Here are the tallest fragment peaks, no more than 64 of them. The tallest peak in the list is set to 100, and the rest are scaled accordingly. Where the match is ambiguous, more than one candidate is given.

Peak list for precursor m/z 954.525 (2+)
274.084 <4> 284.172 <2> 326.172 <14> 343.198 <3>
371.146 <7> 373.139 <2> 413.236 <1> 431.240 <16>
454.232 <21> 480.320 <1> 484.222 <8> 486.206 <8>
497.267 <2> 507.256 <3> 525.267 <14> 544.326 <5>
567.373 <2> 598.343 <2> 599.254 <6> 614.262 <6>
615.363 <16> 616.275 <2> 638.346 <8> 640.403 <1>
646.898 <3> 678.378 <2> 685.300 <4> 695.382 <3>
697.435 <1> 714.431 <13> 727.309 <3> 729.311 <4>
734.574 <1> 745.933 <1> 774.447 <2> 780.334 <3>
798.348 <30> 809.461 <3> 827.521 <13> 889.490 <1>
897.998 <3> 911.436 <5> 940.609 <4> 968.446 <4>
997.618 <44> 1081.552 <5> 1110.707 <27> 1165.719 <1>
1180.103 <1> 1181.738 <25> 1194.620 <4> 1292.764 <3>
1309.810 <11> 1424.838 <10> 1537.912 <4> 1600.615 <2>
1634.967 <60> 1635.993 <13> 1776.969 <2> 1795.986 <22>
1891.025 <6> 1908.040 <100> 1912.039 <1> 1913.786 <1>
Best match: [+42.0106]-AC[+57.0215]PLDQAIGLLVAIFHK (confidence 99%)
Mods: acetylation on the N-terminus and carbamidomethylation on C2
Molecular formula: C88H142N22O23S
Theoretical neutral mass: 1907.0339 Da
Share of listed intensity explained: 83%
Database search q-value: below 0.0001
From protein: Protein S100-A6 (S100A6, P06703)
Precursor neutral mass: 1907.035 Da
Order taken from the database: H16-K17
Assigned peaks: 284.17 (y2), 431.24 (y3), 544.33 (y4), 615.36 (y5), 714.43 (y6), 827.52 (y7), 940.61 (y8), 997.62 (y9), 1110.71 (y10), 1181.74 (y11), 1309.81 (y12), 1424.84 (y13), 1537.91 (y14), 1634.97 (y15), 898.00 (y16^2), 274.08 (b2), 484.22 (b4), 599.25 (b5), 727.31 (b6), 798.35 (b7), 911.44 (b8), 968.45 (b9), 1081.55 (b10), 1194.62 (b11), 598.34 (y5-NH3), 1292.76 (y12-NH3), 646.90 (y12-NH3^2), 809.46 (y15-NH3^2), 1776.97 (y16-H2O), 889.49 (y16-NH3^2), 780.33 (b7-H2O), 1908.04 (precursor), 326.17 (internal PLD), 454.23 (internal PLDQ), 486.21 (internal C[+57.0215]PLD), 525.27 (internal PLDQA)

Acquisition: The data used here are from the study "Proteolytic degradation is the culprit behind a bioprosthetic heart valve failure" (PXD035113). Sample origin: Homo sapiens. Peptides were generated by digestion with trypsin. MS used: maXis.